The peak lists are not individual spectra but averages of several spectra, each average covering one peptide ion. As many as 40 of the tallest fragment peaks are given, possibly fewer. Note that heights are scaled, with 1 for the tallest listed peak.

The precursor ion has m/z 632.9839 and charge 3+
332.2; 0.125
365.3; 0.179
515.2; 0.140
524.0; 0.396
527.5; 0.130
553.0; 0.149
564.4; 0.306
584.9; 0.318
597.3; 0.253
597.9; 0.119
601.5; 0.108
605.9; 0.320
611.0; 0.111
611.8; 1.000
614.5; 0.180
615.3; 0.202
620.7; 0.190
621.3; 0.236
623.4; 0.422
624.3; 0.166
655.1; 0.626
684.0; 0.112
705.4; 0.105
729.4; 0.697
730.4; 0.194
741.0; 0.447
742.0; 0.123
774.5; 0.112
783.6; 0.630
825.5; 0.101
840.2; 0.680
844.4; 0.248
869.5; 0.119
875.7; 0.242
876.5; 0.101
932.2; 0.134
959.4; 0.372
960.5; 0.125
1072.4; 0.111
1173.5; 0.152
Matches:
  M(+15.99)ALGVHVTIDDPDQLEK (prob. 0.99)
Calculated monoisotopic mass: 1895.9299 Da
Share of listed intensity explained: 47%
Protein: T-complex protein 1 subunit alpha (cct1, O94501)
Protein positions: 251-267
Species: Schizosaccharomyces pombe
Residues whose order the peaks leave open: G4-V5, H6-V7, P12-K17
Peak labels: [(729.4, "y6"), (365.3, "y6^2"), (844.4, "y7"), (959.4, "y8"), (1072.4, "y9"), (1173.5, "y10"), (705.4, "y12^2"), (783.6, "y14^2"), (840.2, "y15^2"), (875.7, "y16^2"), (332.2, "b3"), (825.5, "b8"), (527.5, "b10^2"), (584.9, "b11^2"), (615.3, "y5-NH3"), (774.5, "y14-H2O^2"), (597.3, "a6"), (730.4, "y6 isotope"), (960.5, "y8 isotope")]

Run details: The sample derives from Schizosaccharomyces pombe. Fragmentation = CID. Fragment masses are of low resolution, good to about 0.5 m/z.